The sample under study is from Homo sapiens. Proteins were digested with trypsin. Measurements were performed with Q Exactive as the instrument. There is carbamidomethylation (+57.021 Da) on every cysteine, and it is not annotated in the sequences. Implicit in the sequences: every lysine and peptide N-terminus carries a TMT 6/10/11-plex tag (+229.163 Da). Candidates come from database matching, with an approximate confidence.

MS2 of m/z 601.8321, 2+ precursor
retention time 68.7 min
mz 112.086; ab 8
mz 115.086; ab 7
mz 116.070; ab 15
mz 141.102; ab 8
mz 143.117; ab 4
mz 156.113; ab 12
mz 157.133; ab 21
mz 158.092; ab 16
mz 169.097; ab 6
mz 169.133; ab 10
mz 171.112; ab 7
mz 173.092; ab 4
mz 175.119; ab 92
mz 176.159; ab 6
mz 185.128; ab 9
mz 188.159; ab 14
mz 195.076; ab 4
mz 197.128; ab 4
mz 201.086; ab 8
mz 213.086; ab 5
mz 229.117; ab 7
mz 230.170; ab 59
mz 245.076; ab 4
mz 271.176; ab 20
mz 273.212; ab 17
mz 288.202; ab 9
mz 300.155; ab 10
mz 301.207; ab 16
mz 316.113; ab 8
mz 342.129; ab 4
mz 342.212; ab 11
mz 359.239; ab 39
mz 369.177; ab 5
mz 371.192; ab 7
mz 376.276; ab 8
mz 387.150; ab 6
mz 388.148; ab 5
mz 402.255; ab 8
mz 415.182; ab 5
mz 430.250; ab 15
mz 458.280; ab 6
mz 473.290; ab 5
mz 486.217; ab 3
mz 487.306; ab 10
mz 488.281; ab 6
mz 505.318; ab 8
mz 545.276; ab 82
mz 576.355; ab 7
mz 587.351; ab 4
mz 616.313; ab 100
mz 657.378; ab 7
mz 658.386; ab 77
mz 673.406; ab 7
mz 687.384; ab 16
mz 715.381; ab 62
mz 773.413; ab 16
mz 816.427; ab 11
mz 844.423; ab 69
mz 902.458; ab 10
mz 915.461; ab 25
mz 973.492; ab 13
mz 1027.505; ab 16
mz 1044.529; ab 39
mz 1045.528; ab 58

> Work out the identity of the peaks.
175.119: y1; 288.202: y2; 359.239: y3; 488.281: y4; 587.351: y5; 658.386: y6; 773.413: y7; 902.458: y8; 301.207: b1; 430.250: b2; 545.276: b3; 616.313: b4; 715.381: b5; 844.423: b6; 915.461: b7; 158.092: y1-NH3; 271.176: y2-NH3; 342.212: y3-NH3; 273.212: a1; 402.255: a2; 687.384: a5; 816.427: a6; 143.117: AV-CO internal; 157.133: AI-CO internal; 171.112: AV internal; 173.092: EA-CO internal; 185.128: AI internal; 201.086: EA internal; 229.117: VE internal; 245.076: ED internal; 300.155: AVE internal; 316.113: EDA internal; 371.192: AVEA internal; 415.182: EDAV internal; 112.086: immonium R-NH3; 230.170: intact tag

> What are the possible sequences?
1. AEDAVEAIR - 0.99

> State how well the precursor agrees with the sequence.
Against the calculated m/z of 601.8326, the error is -0.8 ppm.

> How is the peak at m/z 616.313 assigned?
m/z 616.313 is b4: the first 4 residues (AEDA), charge 1+.

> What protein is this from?
RNA-binding protein 4B (RBM4B, Q9BQ04), residues 121 to 129; number of other genes with the same peptide: 1.